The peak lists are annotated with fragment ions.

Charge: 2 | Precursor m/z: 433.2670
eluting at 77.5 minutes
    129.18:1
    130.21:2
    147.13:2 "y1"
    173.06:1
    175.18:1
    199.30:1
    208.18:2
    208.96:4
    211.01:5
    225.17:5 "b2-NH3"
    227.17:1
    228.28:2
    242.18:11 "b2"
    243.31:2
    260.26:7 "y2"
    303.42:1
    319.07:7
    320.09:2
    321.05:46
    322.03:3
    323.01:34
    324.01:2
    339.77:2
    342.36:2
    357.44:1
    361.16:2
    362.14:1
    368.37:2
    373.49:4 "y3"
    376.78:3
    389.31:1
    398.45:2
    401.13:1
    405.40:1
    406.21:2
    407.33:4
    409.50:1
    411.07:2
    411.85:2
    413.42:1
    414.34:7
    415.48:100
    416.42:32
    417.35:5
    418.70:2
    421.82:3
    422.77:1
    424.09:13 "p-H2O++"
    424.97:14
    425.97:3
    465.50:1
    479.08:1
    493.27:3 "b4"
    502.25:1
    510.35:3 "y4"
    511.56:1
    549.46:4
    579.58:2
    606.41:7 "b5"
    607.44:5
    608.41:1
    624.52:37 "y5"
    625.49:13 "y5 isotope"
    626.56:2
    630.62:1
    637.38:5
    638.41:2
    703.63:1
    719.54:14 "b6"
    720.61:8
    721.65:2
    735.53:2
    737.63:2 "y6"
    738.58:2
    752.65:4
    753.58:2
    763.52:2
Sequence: QLNHLLK (likely); else NLHQLLK (unlikely); else LQNHLLK (unlikely)
Neutral mass: 864.519 Da

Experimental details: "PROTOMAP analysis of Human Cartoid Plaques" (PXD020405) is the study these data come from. The sample derives from Homo sapiens. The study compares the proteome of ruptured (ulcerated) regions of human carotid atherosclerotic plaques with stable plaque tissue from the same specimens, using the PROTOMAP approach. The sample: material: carotid atherosclerotic plaque tissue; clinical group: carotid atherosclerosis; method: SDS-PAGE in-gel tryptic digest, label-free LC-MS/MS; fraction: gel band 6. For digestion, trypsin was used. The technique used to fragment the peptides was CID. Fragment m/z values are accurate only to about 0.5.